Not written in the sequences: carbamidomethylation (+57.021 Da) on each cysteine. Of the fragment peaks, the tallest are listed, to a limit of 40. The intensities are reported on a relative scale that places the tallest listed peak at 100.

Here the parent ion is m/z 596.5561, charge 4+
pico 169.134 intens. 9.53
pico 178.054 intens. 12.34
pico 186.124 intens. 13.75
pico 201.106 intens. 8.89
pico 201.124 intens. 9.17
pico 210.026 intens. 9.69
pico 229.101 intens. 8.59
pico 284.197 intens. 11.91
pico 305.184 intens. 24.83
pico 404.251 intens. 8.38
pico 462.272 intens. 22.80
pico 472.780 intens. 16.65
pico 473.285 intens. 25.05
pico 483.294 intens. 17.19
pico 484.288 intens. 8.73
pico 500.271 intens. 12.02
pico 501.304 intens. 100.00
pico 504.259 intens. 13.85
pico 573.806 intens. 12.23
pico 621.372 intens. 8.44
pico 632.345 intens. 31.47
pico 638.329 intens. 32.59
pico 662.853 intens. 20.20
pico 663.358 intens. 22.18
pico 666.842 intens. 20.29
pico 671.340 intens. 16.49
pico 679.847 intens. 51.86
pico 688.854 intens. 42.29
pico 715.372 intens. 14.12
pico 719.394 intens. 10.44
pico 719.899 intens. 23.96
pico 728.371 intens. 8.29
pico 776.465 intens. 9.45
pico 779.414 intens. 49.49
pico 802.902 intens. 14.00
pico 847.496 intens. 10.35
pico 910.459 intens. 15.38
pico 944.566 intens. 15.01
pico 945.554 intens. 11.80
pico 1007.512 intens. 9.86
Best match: LGIVHTPHGSFETPMFMPVGTK, 0.99
Mods: none
Calculated mass: 2382.1864 Da
Matched intensity: 61%
Protein match: Queuine tRNA-ribosyltransferase (tgt, P66904)
Position in protein: 19-40
Taxon: Staphylococcus aureus
Order not shown by the fragments: L1-I3, V4-T6, P7-S10, G20-K22
Peaks accounted for: int. PM-CO 201.11, int. PM 229.10, b3 284.20, y3 305.18, y4 404.25, y5-H2O 483.29, b10 2+ 500.27, y5 501.30, y9 2+ 504.26, b11 2+ 573.81, b6 621.37, y6 632.35, b12 2+ 638.33, b13-H2O 2+ 679.85, b13 2+ 688.85, b14-H2O 2+ 728.37, y7 779.41, b15 2+ 802.90, y8 910.46, y9 1007.51

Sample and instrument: The origin of the sample is Staphylococcus aureus. The sample: material: cytoplasmic proteins; method: label-free nanoLC-MS/MS. The sample was digested using trypsin.